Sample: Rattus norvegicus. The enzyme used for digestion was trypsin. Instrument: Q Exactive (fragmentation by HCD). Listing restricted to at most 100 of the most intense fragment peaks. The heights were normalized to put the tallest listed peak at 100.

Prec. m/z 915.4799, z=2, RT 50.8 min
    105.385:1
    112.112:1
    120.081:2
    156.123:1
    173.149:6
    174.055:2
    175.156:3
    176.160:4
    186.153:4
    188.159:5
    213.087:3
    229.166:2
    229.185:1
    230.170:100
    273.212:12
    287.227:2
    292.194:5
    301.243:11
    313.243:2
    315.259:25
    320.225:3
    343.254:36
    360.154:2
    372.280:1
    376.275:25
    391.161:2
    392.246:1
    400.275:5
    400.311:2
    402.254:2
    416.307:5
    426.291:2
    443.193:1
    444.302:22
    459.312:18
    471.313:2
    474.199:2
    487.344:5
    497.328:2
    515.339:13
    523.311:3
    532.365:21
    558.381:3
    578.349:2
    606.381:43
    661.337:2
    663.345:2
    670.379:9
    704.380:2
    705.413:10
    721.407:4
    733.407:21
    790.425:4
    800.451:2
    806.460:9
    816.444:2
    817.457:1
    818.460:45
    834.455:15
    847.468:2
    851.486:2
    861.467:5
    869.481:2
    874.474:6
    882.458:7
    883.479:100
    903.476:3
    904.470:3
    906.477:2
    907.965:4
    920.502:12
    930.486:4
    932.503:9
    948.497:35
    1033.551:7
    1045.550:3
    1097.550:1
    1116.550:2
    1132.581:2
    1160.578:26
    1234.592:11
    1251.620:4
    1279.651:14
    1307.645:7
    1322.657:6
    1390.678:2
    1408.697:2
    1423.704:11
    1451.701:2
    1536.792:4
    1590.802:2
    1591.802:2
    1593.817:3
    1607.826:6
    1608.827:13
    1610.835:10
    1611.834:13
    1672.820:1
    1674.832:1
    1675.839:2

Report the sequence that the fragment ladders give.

For precursor m/z 915.4799 and charge 2+: neutral mass 1828.945 Da.

y series, C-terminal end first, starting from the mass of water plus a proton (19.018):
y1 376.275: +357.257 = K(+229.16)
y2 523.311: +147.036 = M(+15.99)
y3 670.379: +147.068 = F
y5 882.458: +212.079 = a gap that could be D + P
y7 1097.550: +215.092 = a gap that could be N + T, or Q + S
Whole peptide (MH+) minus the last y ion: 732.40 = a stretch of undetermined residues

Take a proton (1.007) as the start and read the b series from the N-terminus:
b1 343.254: +342.247 = L/I with the terminal +229.16
b2 444.302: +101.048 = T
b3 515.339: +71.037 = A
b(n) 733.407: +218.068 = a gap that could be A + M(+15.99), or M + S
b(n) 834.455: +101.048 = T
b(n) 948.497: +114.042 = N
b(n) 1045.550: +97.053 = P
b(n) 1160.578: +115.028 = D
b(n) 1307.645: +147.067 = F
Last b -> MH+ - H2O (whole peptide): 504.30 = a gap that could be K(+229.16) + M(+15.99)

That gives (tmt)-LTA[218.068]TNPDFM(ox)K(tmt); these steps do not settle the rest. L = Leu or Ile.

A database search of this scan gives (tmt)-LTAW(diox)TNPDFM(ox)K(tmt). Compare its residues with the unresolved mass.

218.068: W(diox), 218.069 by calculation
The whole peptide comes to 1828.944 Da, against 1828.945 measured.

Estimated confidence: 90%
Matched peaks:
imm F	120.081
tag ion	230.170
a1+	315.259
b1+	343.254
int PDF	360.154
y1+	376.275
int TAW(diox)	391.161
a2+	416.307
b2-H2O+	426.291
b2+	444.302
y2-CH4SO+	459.312
int NPDF	474.199
a3+	487.344
b3-H2O+	497.328
b3+	515.339
y2+	523.311
y3-CH4SO+	606.381
y3+	670.379
a4+	705.413
y4-CH4SO+	721.407
b4+	733.407
a5+	806.460
b5-H2O+	816.444
y5-CH4SO+	818.460
b5+	834.455
y5+	882.458
precursor-CH4SO++	883.479
precursor-H2O++	906.477
a6+	920.502
b6-H2O+	930.486
y6-CH4SO+	932.503
b6+	948.497
y7-CH4SO+	1033.551
b7+	1045.550
y7+	1097.550
a8+	1132.581
b8+	1160.578
y8-CH4SO+	1251.620
a9+	1279.651
b9+	1307.645
y9-CH4SO+	1322.657
b10-CH4SO+	1390.678
y10-CH4SO+	1423.704